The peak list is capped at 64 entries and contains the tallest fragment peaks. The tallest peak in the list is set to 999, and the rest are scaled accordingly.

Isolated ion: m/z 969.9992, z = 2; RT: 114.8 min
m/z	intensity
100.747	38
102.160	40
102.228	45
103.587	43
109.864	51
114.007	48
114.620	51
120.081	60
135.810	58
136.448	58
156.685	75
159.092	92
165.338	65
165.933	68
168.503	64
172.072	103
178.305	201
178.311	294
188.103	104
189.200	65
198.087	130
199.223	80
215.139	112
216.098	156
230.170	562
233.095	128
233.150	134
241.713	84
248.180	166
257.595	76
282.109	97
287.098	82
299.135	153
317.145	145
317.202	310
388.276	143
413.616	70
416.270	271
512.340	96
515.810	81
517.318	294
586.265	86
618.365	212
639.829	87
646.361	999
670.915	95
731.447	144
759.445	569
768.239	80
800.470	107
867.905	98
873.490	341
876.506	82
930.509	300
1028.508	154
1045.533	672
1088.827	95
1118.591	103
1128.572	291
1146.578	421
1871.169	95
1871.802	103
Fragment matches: 233.150 y(2) | 317.202 b(1) | 416.270 b(2) | 517.318 b(3) | 646.361 b(4) | 759.445 b(5) | 873.490 b(6) | 930.509 b(7) | 1045.533 b(8) | 1146.578 b(9) | 215.139 y(2)-H2O | 1028.508 b(8)-NH3 | 1128.572 b(9)-H2O | 388.276 a(2) | 618.365 a(4) | 731.447 a(5) | 1118.591 a(9) | 172.072 internal-NG | 188.103 internal-TN-CO | 198.087 internal-TN-H2O | 216.098 internal-TN | 233.095 internal-TM | 287.098 internal-NGD | 299.135 internal-TNT-H2O | 317.145 internal-TNT | 230.170 whole tag
Best hit: [TMT6plex]-SVTELNGDTITNTMTL (confidence 99%)
Intensity explained: 69%; Taxon: Mus musculus; Order not shown by the fragments: I10-M14, T15-L16

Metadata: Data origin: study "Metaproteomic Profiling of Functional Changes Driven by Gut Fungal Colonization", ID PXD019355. The biological material was derived from Mus musculus. Sample conditions: material: jejunal tissue. The digesting enzyme was trypsin. For these measurements the instrument was Orbitrap Fusion Lumos and fragmentation was done by HCD.